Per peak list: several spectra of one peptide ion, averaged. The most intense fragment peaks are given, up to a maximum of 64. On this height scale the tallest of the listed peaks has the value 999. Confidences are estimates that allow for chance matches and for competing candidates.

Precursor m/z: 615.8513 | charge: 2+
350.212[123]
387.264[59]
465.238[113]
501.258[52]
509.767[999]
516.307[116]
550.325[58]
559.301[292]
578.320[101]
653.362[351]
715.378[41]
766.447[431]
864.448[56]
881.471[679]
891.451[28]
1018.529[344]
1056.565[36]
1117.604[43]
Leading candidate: IVHDLHELVR (confident, 99%)
Mods: none; Theoretical neutral mass: 1229.6881 Da; Share of listed intensity explained: 99%; Order taken from the database: L8-V9
Fragment annotation: 509.767 = y8^2; 881.471 = y7; 766.447 = y6; 653.362 = y5; 1018.529 = y8; 559.301 = y9^2; 350.212 = b3; 516.307 = y4; 465.238 = b4; 578.320 = b5; 387.264 = y3; 550.325 = a5; 864.448 = y7-NH3; 501.258 = y8-NH3^2; 1117.604 = y9; 715.378 = b6; 1056.565 = b9

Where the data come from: Taxon: Zea mays. MS/MS fragmentation: CID.